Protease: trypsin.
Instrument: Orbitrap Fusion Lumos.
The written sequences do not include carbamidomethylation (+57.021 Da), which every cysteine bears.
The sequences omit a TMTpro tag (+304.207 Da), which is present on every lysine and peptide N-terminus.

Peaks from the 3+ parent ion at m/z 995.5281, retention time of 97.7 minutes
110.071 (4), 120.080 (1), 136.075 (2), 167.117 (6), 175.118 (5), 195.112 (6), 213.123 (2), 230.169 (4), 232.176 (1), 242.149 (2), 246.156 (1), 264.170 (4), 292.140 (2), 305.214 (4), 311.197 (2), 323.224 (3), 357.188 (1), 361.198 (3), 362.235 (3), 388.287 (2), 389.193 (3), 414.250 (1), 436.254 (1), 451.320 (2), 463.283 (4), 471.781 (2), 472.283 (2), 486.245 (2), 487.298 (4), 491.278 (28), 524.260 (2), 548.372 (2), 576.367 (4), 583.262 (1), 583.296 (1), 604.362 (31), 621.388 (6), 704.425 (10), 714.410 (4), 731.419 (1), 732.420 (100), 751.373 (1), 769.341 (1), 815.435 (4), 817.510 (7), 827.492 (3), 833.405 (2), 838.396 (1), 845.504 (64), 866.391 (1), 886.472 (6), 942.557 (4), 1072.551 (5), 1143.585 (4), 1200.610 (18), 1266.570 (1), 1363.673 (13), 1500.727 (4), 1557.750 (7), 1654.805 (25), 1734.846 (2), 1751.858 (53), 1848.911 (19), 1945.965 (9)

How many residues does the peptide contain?
Number of residues: 25.

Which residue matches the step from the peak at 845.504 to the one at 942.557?
Between the peaks lies a gap of 97.053, matching proline (P), for which the residue mass is 97.053.

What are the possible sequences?
GELQLPPPPPPGHYGAWAAQELQAR - very high

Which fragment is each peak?
* 110.07 = imm(H)
* 136.08 = imm(Y)
* 167.12 = int. PP-CO
* 175.12 = y1
* 195.11 = int. PP
* 242.15 = int. LQ
* 246.16 = y2
* 292.14 = int. PGH
* 305.21 = intact tag
* 357.19 = y3-NH3
* 362.24 = b1
* 389.19 = int. PPGH
* 436.25 = int. QLPP
* 463.28 = a2
* 486.25 = int. PPPGH
* 487.30 = y4
* 491.28 = b2
* 576.37 = a3
* 583.26 = int. PGHYGA
* 583.30 = int. PPPPGH
* 604.36 = b3
* 704.43 = a4
* 714.41 = b4-H2O
* 732.42 = b4
* 815.44 = y7
* 817.51 = a5
* 827.49 = b5-H2O
* 845.50 = b5
* 886.47 = y8
* 942.56 = b6
* 1072.55 = y9
* 1143.59 = y10
* 1200.61 = y11
* 1363.67 = y12
* 1500.73 = y13
* 1557.75 = y14
* 1654.81 = y15
* 1734.85 = y16-NH3
* 1751.86 = y16
* 1848.91 = y17
* 1945.97 = y18